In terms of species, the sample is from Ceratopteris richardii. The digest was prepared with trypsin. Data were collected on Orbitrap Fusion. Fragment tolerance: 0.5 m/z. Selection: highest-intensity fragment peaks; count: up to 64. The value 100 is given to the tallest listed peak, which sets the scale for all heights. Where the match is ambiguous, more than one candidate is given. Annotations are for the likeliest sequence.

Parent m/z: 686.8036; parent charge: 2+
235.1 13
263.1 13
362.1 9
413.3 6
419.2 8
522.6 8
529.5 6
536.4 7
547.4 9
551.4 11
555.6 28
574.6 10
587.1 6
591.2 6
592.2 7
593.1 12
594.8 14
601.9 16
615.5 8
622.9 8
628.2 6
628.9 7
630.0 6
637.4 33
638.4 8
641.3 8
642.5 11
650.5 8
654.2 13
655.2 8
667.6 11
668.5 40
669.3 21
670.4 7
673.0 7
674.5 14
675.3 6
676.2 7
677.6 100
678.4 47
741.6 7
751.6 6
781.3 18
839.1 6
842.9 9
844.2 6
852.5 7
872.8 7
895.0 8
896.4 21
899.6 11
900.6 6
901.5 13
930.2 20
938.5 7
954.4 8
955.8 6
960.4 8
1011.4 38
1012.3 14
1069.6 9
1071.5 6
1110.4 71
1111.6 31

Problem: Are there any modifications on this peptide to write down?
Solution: None.

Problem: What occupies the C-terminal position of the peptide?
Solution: R, arginine.

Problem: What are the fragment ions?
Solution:
y3: 419.2
y4: 547.4
y6: 781.3
y7: 896.4
y8: 1011.4
y9: 1110.4
y9++: 555.6
y10++: 637.4
b2: 263.1
b3: 362.1
b5: 592.2
b8: 954.4
a2: 235.1
precursor-H2O++: 677.6
y8 13C: 1012.3
y9 13C: 1111.6

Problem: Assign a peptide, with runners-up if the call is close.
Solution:
1. VYVDDSFQDER | 0.99

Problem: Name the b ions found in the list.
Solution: b2, b3, b5 and b8.

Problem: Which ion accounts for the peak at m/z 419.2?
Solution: Peak m/z 419.2 -> y3: the last 3 residues (DER), charge 1+.

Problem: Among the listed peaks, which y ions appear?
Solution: y3, y4, y6, y7, y8, y9 and y10.